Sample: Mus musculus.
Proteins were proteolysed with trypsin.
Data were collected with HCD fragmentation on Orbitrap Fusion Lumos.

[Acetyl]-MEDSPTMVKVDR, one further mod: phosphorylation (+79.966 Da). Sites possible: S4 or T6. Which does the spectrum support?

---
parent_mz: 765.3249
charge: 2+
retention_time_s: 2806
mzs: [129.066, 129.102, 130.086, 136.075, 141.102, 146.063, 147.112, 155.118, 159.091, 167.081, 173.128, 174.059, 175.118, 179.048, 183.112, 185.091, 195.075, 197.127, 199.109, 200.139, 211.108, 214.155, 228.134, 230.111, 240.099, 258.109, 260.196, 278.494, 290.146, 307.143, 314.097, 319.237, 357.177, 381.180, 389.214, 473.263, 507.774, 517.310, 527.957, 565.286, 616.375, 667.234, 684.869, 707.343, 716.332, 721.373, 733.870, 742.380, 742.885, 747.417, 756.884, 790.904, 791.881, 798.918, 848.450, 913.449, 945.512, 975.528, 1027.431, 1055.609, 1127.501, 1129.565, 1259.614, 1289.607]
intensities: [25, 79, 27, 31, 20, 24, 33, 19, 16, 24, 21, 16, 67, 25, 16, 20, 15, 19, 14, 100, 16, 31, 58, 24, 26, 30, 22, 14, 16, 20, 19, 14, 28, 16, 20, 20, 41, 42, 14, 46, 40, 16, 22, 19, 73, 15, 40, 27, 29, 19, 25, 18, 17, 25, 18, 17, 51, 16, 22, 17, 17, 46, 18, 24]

Placement on S4 fits y8²⁺ at 473.263 and y8 at 945.512; placement on T6 does not. Site assignment: S4 ([Acetyl]-MEDS[Phospho]PTMVKVDR).

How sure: 99%
Peak identities: 716.33 [precursor-H3PO4²⁺] | 175.12 [y1] | 945.51 [y8] | 565.29 [y10-H3PO4²⁺] | 1129.57 [y10-H3PO4] | 517.31 [y4] | 507.77 [y9-H3PO4²⁺] | 616.38 [y5] | 146.06 [a1] | 389.21 [y3] | 473.26 [y8²⁺] | 747.42 [y6] | 174.06 [b1] | 290.15 [y2]